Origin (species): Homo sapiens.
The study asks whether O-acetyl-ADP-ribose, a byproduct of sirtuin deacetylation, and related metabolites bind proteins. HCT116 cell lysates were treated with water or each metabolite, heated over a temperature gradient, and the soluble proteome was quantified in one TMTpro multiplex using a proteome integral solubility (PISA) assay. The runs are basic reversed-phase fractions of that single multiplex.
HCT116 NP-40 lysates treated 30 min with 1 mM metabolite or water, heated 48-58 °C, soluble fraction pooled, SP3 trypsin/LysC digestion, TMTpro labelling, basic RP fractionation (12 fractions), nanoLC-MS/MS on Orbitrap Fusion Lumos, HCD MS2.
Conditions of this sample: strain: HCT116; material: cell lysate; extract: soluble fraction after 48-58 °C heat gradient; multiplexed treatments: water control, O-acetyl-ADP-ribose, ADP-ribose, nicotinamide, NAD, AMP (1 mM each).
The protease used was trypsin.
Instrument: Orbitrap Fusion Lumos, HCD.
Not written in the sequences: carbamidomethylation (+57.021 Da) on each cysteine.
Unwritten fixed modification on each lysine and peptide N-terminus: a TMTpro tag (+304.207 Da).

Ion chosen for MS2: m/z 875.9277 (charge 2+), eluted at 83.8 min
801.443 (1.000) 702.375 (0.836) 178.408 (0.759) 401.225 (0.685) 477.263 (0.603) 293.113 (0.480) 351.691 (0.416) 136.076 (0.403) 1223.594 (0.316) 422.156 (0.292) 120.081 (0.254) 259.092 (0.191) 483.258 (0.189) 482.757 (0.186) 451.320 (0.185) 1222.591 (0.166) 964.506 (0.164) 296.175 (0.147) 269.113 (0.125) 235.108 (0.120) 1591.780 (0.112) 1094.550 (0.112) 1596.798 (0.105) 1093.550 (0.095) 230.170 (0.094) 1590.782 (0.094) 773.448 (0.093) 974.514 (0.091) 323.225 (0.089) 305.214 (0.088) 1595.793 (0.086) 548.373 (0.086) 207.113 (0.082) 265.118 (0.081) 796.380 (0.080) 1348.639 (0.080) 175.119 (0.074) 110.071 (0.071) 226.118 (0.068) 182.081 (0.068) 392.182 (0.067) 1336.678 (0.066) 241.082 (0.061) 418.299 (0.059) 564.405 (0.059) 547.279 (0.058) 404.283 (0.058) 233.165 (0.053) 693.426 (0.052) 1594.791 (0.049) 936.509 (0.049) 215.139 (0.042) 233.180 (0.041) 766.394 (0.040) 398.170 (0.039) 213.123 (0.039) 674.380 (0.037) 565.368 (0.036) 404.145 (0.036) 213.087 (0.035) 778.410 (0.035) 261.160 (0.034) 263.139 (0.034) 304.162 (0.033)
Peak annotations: 182.081 y1 +Y | 269.113 y2 +S | 477.263 b2 +GD | 702.375 b4 +PQ | 801.443 b5 +V | 964.506 b6 +Y | 1093.550 b7 +E | 1222.591 b8 +E | 398.170 y3-18 | 674.380 a4 | 773.448 a5 | 936.509 a6 | 392.182 int(VYE) | 404.145 int(YEE-18) | 422.156 int(YEE) | 120.081 immonium F | 136.076 immonium Y | 305.214 intact tag | 1094.550 b7 iso1
Proposed peptides:
  GDPQVYEELFSY: near certain, 99%
Modifications: only the fixed ones
Molecular formula: C75[13C]7H116N14[15N]2O26
Precursor error: -0.8 ppm
Organism: Homo sapiens
Order not fixed by the main ion series: G1-D2, P3-Q4, L9-F10